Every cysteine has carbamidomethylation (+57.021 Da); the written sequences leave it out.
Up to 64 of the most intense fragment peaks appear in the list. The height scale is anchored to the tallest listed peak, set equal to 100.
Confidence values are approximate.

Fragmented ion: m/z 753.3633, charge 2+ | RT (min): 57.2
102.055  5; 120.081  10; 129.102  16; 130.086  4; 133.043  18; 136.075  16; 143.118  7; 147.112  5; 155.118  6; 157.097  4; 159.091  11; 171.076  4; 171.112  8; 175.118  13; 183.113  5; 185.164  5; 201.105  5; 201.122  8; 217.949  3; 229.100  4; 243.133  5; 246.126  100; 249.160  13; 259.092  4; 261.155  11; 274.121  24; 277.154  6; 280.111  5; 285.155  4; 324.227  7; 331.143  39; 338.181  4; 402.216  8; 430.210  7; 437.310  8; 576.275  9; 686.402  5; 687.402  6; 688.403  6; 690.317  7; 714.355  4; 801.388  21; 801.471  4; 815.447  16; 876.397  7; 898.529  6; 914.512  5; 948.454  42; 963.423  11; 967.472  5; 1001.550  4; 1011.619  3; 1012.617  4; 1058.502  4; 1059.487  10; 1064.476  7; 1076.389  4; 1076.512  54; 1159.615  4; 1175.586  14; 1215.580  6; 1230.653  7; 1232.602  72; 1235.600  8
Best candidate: CIGVQFSNYVYR
Assignment confidence: 99%
Could also be: n/a
Mods: only the fixed ones
Formula: C68H100N18O19S
Calculated mass: 1504.7133 Da
Mass error: -0.8 ppm
Share of listed intensity explained: 66%
Cleavages seen: 8 of 11
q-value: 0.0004
Protein match: Uncharacterized protein LOC116288606 (LOC116288606, A0A6P8H717)
Location: 266-277
Precursor neutral mass: 1504.712 Da
Specificity: one end was not made by the enzyme
Peak identities:
mz,ion
246.126,a2
1232.602,y10
1076.512,y8
948.454,y7
331.143,b3
274.121,b2
801.388,y6
133.043,a1
129.102,int. GV-CO
136.075,imm(Y)
1175.586,y9
175.118,y1
120.081,imm(F)
1059.487,y8-NH3
402.216,a4
171.112,int. IG
430.210,b4
143.118,int. IG-CO
1215.580,y10-NH3
1058.502,y8-H2O
157.097,int. GV
338.181,y2
285.155,int. GVQ
714.355,y5

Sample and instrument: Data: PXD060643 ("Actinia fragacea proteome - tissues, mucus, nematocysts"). Material from Actinia fragacea was analysed. Recorded for this sample: material: nematocysts; extract: SDT buffer protein extract, trypsin digest. The protease used was trypsin. These spectra were measured on Q Exactive HF.